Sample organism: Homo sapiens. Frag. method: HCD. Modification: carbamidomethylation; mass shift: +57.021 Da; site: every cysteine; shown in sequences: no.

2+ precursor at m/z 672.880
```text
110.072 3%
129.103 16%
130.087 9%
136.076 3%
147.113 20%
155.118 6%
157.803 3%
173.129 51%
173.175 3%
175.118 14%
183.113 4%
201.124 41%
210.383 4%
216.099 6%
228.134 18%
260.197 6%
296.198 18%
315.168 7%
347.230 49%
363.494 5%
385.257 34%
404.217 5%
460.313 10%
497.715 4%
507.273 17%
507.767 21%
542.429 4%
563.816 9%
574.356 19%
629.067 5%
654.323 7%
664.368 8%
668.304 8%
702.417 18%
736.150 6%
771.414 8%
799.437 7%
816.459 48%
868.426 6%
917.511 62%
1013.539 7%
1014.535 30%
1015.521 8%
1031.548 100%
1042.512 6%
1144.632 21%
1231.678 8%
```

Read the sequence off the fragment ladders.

A precursor at m/z 672.880 with charge 2+ means a neutral mass of 1343.745 Da.

y series read C-terminus first; origin at water plus a proton (19.018):
y1 147.113: +128.095 = K
y2 260.197: +113.084 = L/I
y3 347.230: +87.033 = S
y4 460.313: +113.083 = L/I
y5 574.356: +114.043 = N
y6 702.417: +128.061 = Q
y7 816.459: +114.042 = N
y8 917.511: +101.052 = T
y9 1031.548: +114.037 = N
y10 1144.632: +113.084 = L/I
y11 1231.678: +87.046 = S
From the final y ion to the whole peptide (MH+): 113.07 = L/I

The matched peptide is LSINTNQNISIK, calculated mass 1343.741 Da. The ladders do not distinguish L from I.

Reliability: almost certain, 99%
Ions assigned: 129.103 y1-H2O; 130.087 y1-NH3; 147.113 y1; 173.129 a2; 183.113 b2-H2O; 201.124 b2; 216.099 int(NT); 228.134 int(IN); 260.197 y2; 296.198 b3-H2O; 315.168 int(SIN); 347.230 y3; 460.313 y4; 507.273 y9-H2O^2; 507.767 y9-NH3^2; 563.816 y10-H2O^2; 574.356 y5; 664.368 precursor-NH3^2; 702.417 y6; 799.437 y7-NH3; 816.459 y7; 868.426 b8-NH3; 917.511 y8; 1013.539 y9-H2O; 1014.535 y9-NH3; 1031.548 y9; 1144.632 y10; 1231.678 y11